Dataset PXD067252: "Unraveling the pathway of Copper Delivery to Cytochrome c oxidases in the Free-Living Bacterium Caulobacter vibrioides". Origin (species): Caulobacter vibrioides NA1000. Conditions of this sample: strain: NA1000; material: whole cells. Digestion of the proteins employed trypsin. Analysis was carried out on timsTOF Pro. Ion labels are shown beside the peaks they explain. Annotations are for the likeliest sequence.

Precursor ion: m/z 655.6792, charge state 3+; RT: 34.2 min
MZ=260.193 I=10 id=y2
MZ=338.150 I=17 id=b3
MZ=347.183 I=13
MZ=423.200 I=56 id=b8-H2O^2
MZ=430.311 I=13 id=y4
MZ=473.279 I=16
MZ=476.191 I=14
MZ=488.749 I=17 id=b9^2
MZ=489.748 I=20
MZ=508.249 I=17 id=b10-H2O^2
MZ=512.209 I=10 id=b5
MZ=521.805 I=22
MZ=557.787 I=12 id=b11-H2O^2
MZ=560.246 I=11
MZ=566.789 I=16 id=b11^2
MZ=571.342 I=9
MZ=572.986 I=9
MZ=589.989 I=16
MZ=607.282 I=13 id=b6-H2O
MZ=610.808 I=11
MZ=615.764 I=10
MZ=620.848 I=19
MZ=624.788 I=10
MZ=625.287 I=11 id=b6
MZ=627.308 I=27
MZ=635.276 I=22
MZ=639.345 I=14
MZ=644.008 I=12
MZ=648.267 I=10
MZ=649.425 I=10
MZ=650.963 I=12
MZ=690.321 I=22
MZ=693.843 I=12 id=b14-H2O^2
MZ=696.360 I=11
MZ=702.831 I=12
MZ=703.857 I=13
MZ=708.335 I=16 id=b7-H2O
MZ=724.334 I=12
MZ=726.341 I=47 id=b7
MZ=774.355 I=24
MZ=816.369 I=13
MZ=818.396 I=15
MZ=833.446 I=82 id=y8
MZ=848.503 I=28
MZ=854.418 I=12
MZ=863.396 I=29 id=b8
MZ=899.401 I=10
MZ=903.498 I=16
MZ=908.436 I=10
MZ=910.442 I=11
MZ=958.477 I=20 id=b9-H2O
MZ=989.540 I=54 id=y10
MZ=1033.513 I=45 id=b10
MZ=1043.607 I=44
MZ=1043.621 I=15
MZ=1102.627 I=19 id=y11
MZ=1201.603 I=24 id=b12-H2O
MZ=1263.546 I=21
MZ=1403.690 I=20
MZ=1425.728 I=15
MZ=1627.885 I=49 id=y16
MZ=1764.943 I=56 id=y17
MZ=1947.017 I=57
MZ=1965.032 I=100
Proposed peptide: EAHSSLTHLGVSANMVAIK
ID confidence: 99%
Chemical formula: C84H141N25O27S; Intensity explained: 46%; Bond coverage: 11 of 18; Protein: Acetylornithine deacetylase (CCNA_03746, A0A0H3CFT4); Position in protein: 194-212; Protein's organism: Caulobacter vibrioides; Stretches of unproven order: E1-A2, S12-M15, V16-A17, I18-K19